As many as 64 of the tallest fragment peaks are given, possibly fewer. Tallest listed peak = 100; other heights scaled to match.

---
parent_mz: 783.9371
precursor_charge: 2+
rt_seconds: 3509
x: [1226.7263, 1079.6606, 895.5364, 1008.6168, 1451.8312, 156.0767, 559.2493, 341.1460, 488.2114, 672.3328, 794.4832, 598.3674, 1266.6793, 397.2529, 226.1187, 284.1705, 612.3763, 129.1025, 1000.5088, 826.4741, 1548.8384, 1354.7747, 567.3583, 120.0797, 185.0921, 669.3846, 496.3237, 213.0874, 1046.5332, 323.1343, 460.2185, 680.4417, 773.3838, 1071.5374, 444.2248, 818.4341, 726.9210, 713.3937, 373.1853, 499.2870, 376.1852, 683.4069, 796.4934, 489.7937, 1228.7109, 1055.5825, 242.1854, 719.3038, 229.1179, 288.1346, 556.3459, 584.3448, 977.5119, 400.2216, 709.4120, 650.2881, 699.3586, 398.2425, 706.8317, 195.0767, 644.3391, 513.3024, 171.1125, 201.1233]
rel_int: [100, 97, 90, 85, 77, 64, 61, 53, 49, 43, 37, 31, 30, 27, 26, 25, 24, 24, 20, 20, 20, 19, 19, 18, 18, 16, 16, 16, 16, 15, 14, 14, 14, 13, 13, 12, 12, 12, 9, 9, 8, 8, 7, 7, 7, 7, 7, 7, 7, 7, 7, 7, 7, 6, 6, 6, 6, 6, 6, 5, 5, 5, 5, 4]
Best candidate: DPQFALTNIAVLKH
Probability: 0.99
Modified residues: none
Elemental formula: C72H115N19O20
Calculated monoisotopic mass: 1565.8566 Da
Protein: HLA class II histocompatibility antigen, DQ alpha 1 chain (HLA-DQA1, P01909)
Organism: Homo sapiens
Annotated peaks:
1226.7263 → y11
1079.6606 → y10
895.5364 → y8
1008.6168 → y9
1451.8312 → y13
156.0767 → y1
559.2493 → b5
341.1460 → b3
488.2114 → b4
672.3328 → b6
794.4832 → y7
1266.6793 → b12-NH3
397.2529 → y3
226.1187 → PQ internal
284.1705 → y2
1000.5088 → b9
1354.7747 → y12
567.3583 → y5
120.0797 → Imm-F
185.0921 → a2
669.3846 → y12-NH3²⁺
496.3237 → y4
213.0874 → b2
323.1343 → b3-H2O
460.2185 → a4
680.4417 → y6
773.3838 → b7
1071.5374 → b10
444.2248 → PQFA internal
373.1853 → PQF internal
242.1854 → LK internal
195.0767 → b2-H2O
644.3391 → a6
171.1125 → AV internal

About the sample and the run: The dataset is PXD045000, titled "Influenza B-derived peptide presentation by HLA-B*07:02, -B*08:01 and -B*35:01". The sample comes from Homo sapiens. Experimental condition: strain: C1R.B*07:02; material: B-lymphoblastoid cells; genotype: transfected with HLA-B*07:02; treatment: uninfected; extract: HLA class I peptides immunopurified with W6/32 antibody; fraction: pool 5. The samples were not digested with a protease. Acquired on Q Exactive.